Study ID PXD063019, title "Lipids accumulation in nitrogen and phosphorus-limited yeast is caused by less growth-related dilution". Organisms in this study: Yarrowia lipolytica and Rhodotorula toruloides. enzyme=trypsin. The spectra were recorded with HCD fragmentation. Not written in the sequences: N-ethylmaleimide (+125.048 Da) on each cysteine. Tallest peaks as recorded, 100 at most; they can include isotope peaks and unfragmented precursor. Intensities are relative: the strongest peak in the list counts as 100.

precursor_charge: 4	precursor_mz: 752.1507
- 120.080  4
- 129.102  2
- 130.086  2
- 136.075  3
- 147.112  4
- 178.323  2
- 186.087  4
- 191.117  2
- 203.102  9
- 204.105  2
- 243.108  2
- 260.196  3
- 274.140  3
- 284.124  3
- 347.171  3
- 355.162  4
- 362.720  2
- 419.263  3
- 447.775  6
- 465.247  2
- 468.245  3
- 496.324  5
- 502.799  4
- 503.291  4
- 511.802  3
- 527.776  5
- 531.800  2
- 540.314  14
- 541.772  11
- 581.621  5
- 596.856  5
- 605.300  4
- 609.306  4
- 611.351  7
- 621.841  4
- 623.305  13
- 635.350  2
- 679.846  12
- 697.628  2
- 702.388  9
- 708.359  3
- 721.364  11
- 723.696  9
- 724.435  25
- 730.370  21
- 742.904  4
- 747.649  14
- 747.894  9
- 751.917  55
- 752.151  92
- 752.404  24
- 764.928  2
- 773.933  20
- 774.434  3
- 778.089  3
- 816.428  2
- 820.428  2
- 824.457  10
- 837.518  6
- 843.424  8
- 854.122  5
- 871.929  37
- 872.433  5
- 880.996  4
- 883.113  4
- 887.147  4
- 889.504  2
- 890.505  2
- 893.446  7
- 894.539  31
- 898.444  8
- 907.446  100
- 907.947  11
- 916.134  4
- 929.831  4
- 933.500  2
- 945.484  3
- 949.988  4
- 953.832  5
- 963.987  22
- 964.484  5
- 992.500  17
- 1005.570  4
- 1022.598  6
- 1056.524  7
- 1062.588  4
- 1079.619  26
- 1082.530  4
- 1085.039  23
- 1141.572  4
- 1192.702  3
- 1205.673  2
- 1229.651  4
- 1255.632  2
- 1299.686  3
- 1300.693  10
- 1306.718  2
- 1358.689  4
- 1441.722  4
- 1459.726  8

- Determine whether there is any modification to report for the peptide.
  The answer is no.

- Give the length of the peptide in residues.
  It contains 27 residues.

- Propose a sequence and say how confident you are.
  FAQVLDRDHYLTPEGAIGQGIIDHVLK (confidence 99%)

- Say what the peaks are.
  m/z 120.080: imm(F)
m/z 129.102: y1-H2O
m/z 130.086: y1-NH3
m/z 136.075: imm(Y)
m/z 147.112: y1
m/z 186.087: internal GQ
m/z 191.117: a2
m/z 243.108: internal GQG
m/z 260.196: y2
m/z 284.124: internal PEG
m/z 347.171: b3
m/z 355.162: internal PEGA
m/z 362.720: y6²⁺
m/z 419.263: y7²⁺
m/z 447.775: y8²⁺
m/z 465.247: internal IDHV
m/z 468.245: internal PEGAI
m/z 496.324: y4
m/z 502.799: y9-H2O²⁺
m/z 503.291: y9-NH3²⁺
m/z 511.802: y9²⁺
m/z 531.800: y10-NH3²⁺
m/z 540.314: y10²⁺
m/z 541.772: b9²⁺
m/z 581.621: b15³⁺
m/z 596.856: y11²⁺
m/z 605.300: b16³⁺
m/z 611.351: y5
m/z 623.305: b10²⁺
m/z 679.846: b11²⁺
m/z 697.628: y25⁴⁺
m/z 721.364: b12-H2O²⁺
m/z 723.696: b20³⁺
m/z 724.435: y6
m/z 730.370: b12²⁺
m/z 747.649: precursor-H2O⁴⁺
m/z 747.894: precursor-NH3⁴⁺
m/z 752.151: precursor⁴⁺
m/z 752.404: precursor⁴⁺ M+1
m/z 764.928: y15-H2O²⁺
m/z 773.933: y15²⁺
m/z 774.434: y15²⁺ M+1
m/z 778.089: y21³⁺
m/z 816.428: y22³⁺
m/z 824.457: y16²⁺
m/z 837.518: y7
m/z 843.424: b14²⁺
m/z 854.122: y23³⁺
m/z 871.929: b15²⁺
m/z 872.433: b15²⁺ M+1
m/z 880.996: y17²⁺
m/z 883.113: b24³⁺
m/z 887.147: y24³⁺
m/z 894.539: y8
m/z 898.444: b16-H2O²⁺
m/z 907.446: b16²⁺
m/z 907.947: b16²⁺ M+1
m/z 916.134: b25³⁺
m/z 929.831: y25³⁺
m/z 945.484: b8
m/z 953.832: b26³⁺
m/z 963.987: b17²⁺
m/z 964.484: b17²⁺ M+1
m/z 992.500: b18²⁺
m/z 1005.570: y9-NH3
m/z 1022.598: y9
m/z 1056.524: b19²⁺
m/z 1062.588: y10-NH3
m/z 1079.619: y10
m/z 1082.530: b9
m/z 1085.039: b20²⁺
m/z 1141.572: b21²⁺
m/z 1192.702: y11
m/z 1255.632: b23²⁺
m/z 1358.689: b11
m/z 1441.722: b12-H2O
m/z 1459.726: b12